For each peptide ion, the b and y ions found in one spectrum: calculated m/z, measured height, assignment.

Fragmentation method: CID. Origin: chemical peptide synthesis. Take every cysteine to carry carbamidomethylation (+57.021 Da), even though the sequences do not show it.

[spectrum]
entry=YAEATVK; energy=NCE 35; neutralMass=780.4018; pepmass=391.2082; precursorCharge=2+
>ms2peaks
147.113/4 [y1+]
235.108/42 [b2+]
246.181/2 [y2+]
274.158/1 [y5++]
347.229/7 [y3+]
364.150/6 [b3+]
418.266/11 [y4+]
435.187/2 [b4+]
536.235/1 [b5+]
547.309/100 [y5+]
618.346/27 [y6+]
635.304/1 [b6+]

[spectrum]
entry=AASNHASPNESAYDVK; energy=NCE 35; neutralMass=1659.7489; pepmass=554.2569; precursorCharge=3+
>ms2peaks
181.108/1 [y3++]
230.114/1 [b3+]
241.111/1 [b5++]
246.181/22 [y2+]
298.158/1 [y5++]
320.146/2 [b7++]
341.674/10 [y6++]
344.156/1 [b4+]
361.208/4 [y3+]
368.672/4 [b8++]
406.195/2 [y7++]
425.694/16 [b9++]
463.217/2 [y8++]
481.215/32 [b5+]
490.215/50 [b10++]
511.743/100 [y9++]
524.271/37 [y4+]
533.731/19 [b11++]
552.253/1 [b6+]
569.250/12 [b12++]
590.778/1 [y11++]
595.309/35 [y5+]
639.284/79 [b7+]
650.781/4 [b13++]
659.307/1 [y12++]
682.341/58 [y6+]
708.295/42 [b14++]
736.337/1 [b8+]
757.829/4 [b15++]
759.845/49 [y14++]
795.363/6 [y15++]
811.383/18 [y7+]
850.380/6 [b9+]
925.426/4 [y8+]
979.423/4 [b10+]
1022.479/2 [y9+]
1066.455/1 [b11+]
1109.511/1 [y10+]
1137.492/1 [b12+]
1180.548/1 [y11+]
1415.582/1 [b14+]

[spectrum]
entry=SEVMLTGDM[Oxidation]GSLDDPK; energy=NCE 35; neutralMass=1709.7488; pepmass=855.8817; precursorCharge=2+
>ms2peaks
244.166/9 [y2+]
316.150/18 [b3+]
359.193/10 [y3+]
439.700/1 [y8++]
447.191/10 [b4+]
474.219/10 [y4+]
497.213/1 [y9++]
525.724/3 [y10++]
560.275/19 [b5+]
576.248/1 [y11++]
587.304/13 [y5+]
661.323/22 [b6+]
674.336/8 [y6+]
698.310/22 [y13++]
718.344/8 [b7+]
731.357/26 [y7+]
747.844/32 [y14++]
812.366/2 [y15++]
833.371/13 [b8+]
878.392/16 [y8+]
980.406/12 [b9+]
993.419/18 [y9+]
1037.428/4 [b10+]
1050.441/94 [y10+]
1124.460/10 [b11+]
1151.489/100 [y11+]
1237.544/8 [b12+]
1264.573/34 [y12+]
1352.571/24 [b13+]
1395.613/10 [y13+]
1467.598/51 [b14+]
1494.682/3 [y14+]
1564.651/1 [b15+]

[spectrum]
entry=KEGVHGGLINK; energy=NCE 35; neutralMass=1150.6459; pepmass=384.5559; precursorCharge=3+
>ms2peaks
131.081/1 [y2++]
147.113/8 [y1+]
158.087/1 [b3++]
244.166/4 [y4++]
258.145/3 [b2+]
261.156/6 [y2+]
276.150/24 [b5++]
301.187/3 [y6++]
304.661/6 [b6++]
333.172/3 [b7++]
369.716/15 [y7++]
374.240/9 [y3+]
389.714/4 [b8++]
414.235/5 [b4+]
419.251/1 [y8++]
446.256/16 [b9++]
447.761/26 [y9++]
487.324/5 [y4+]
503.277/46 [b10++]
512.283/100 [y10++]
544.345/10 [y5+]
551.294/2 [b5+]
601.367/55 [y6+]
608.315/1 [b6+]
665.337/1 [b7+]
738.426/2 [y7+]
778.421/2 [b8+]
837.494/1 [y8+]
891.505/1 [b9+]
894.516/1 [y9+]

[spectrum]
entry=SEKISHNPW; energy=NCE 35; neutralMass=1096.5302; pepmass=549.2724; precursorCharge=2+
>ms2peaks
205.097/7 [y1+]
217.082/5 [b2+]
229.634/1 [b4++]
302.150/100 [y2+]
341.680/1 [b6++]
345.177/5 [b3+]
377.188/1 [y6++]
398.701/18 [b7++]
416.193/17 [y3+]
441.235/37 [y7++]
447.227/17 [b8++]
458.261/17 [b4+]
505.756/2 [y8++]
545.293/1 [b5+]
553.252/1 [y4+]
640.284/20 [y5+]
682.352/26 [b6+]
753.368/17 [y6+]
796.395/90 [b7+]
881.463/9 [y7+]
893.448/1 [b8+]
1010.505/1 [y8+]

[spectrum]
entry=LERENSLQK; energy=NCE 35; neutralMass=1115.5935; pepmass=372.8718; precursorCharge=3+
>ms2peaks
138.089/2 [y2++]
147.113/12 [y1+]
194.631/1 [y3++]
200.121/3 [b3++]
238.147/2 [y4++]
243.134/12 [b2+]
264.642/2 [b4++]
275.171/5 [y2+]
295.169/10 [y5++]
321.664/11 [b5++]
359.690/9 [y6++]
365.180/9 [b6++]
388.255/13 [y3+]
399.235/5 [b3+]
437.741/58 [y7++]
475.287/15 [y4+]
485.751/15 [b8++]
502.262/100 [y8++]
528.278/3 [b4+]
589.330/5 [y5+]
642.321/3 [b5+]
718.373/1 [y6+]
729.353/2 [b6+]
842.437/1 [b7+]
874.474/1 [y7+]

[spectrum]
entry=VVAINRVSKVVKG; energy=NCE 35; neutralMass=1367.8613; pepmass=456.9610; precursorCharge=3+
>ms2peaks
152.105/1 [y3++]
199.144/2 [b2+]
201.639/1 [y4++]
204.134/22 [y2+]
265.687/3 [y5++]
270.181/6 [b3+]
303.203/10 [y3+]
309.203/18 [y6++]
327.208/12 [b6++]
358.737/16 [y7++]
376.742/12 [b7++]
383.265/2 [b4+]
402.271/27 [y4+]
420.259/16 [b8++]
436.787/10 [y8++]
484.306/3 [b9++]
497.308/3 [b5+]
530.366/27 [y5+]
533.840/25 [b10++]
550.351/1 [y10++]
583.374/39 [b11++]
585.870/1 [y11++]
617.398/73 [y6+]
635.404/1 [y12++]
647.422/7 [b12++]
653.409/100 [b6+]
716.466/21 [y7+]
752.478/23 [b7+]
839.510/11 [b8+]
967.605/2 [b9+]
1066.673/1 [b10+]
1165.742/1 [b11+]

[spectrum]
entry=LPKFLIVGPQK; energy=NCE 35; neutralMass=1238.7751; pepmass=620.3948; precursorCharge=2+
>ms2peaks
211.144/4 [b2+]
275.171/1 [y2+]
300.199/1 [b5++]
321.203/3 [y6++]
339.239/10 [b3+]
372.224/10 [y3+]
377.745/1 [y7++]
406.276/1 [b7++]
429.246/42 [y4+]
451.279/1 [y8++]
486.307/17 [b4+]
528.314/26 [y5+]
547.342/2 [b10++]
563.853/100 [y10++]
599.392/16 [b5+]
641.398/24 [y6+]
712.476/18 [b6+]
754.482/41 [y7+]
811.544/33 [b7+]
868.565/9 [b8+]
901.551/67 [y8+]
965.618/1 [b9+]
1029.646/21 [y9+]
1093.677/8 [b10+]
1126.698/3 [y10+]

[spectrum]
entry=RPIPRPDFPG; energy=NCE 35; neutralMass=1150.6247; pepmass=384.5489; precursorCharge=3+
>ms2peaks
173.092/9 [y2+]
184.126/1 [b3++]
254.161/1 [b2+]
310.703/1 [b5++]
320.160/1 [y3+]
344.674/2 [y6++]
367.245/1 [b3+]
393.201/1 [y7++]
416.743/3 [b7++]
435.187/1 [y4+]
449.743/1 [y8++]
464.298/1 [b4+]
490.277/100 [b8++]
498.269/1 [y9++]
532.240/1 [y5+]
538.804/1 [b9++]
688.341/1 [y6+]
785.394/1 [y7+]

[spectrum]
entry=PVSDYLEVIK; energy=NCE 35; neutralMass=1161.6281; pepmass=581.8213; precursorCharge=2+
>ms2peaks
197.128/11 [b2+]
260.197/2 [y2+]
284.160/3 [b3+]
301.200/1 [y5++]
359.265/3 [y3+]
399.187/7 [b4+]
440.245/1 [y7++]
483.761/1 [y8++]
488.308/4 [y4+]
533.295/1 [y9++]
562.251/2 [b5+]
601.392/5 [y5+]
675.335/2 [b6+]
764.455/11 [y6+]
804.377/4 [b7+]
879.482/7 [y7+]
903.446/5 [b8+]
966.514/100 [y8+]
1016.530/4 [b9+]
1065.583/8 [y9+]